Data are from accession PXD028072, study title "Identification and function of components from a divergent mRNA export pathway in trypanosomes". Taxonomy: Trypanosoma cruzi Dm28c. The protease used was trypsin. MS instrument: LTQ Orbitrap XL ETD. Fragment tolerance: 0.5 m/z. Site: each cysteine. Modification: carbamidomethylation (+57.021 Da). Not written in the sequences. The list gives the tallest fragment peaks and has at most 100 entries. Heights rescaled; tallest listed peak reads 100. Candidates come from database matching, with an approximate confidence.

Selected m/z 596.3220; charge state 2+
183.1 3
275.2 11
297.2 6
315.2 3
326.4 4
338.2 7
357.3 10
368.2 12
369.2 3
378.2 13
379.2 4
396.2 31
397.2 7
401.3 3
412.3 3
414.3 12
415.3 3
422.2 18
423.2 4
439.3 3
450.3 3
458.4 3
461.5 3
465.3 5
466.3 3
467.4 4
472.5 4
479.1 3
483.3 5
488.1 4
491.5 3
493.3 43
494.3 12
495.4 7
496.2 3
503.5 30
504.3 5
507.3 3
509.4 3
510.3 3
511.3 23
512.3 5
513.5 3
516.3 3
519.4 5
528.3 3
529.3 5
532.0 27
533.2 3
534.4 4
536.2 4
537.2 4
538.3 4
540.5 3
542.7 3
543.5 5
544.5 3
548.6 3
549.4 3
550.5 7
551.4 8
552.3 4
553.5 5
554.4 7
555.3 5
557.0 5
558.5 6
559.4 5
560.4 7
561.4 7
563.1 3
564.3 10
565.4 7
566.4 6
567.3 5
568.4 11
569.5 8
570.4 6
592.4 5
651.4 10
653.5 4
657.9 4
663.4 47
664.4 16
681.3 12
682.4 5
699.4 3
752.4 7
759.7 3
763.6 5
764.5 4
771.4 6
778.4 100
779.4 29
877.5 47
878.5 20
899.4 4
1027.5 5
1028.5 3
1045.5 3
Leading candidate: EGKVDAVAFGAK (99%)
PTMs: none
Chemical formula: C53H86N14O17
Intensity explained: 59%
Cleavages seen: 10 of 11
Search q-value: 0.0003
Protein: Prostaglandin F2alpha synthase (TCDM_00059, V5BT91)
Location: 327-338
Order not shown by the fragments: G10-A11
Fragment assignments: 778.4 -> y8, 877.5 -> y9, 663.4 -> y7, 493.3 -> y5, 396.2 -> b4-18, 503.5 -> y10(2+), 779.4 -> y8+i, 532.0 -> y11(2+), 511.3 -> b5-18, 878.5 -> y9+i, 422.2 -> y4, 664.4 -> y7+i, 494.3 -> y5+i, 414.3 -> b4, 681.3 -> b7-18, 275.2 -> y3, 752.4 -> b8-18, 592.4 -> y6, 1027.5 -> b11-18, 529.3 -> b5, 899.4 -> b9-18, 423.2 -> y4+i, 699.4 -> b7, 315.2 -> b3, 1045.5 -> b11, 415.3 -> b4+i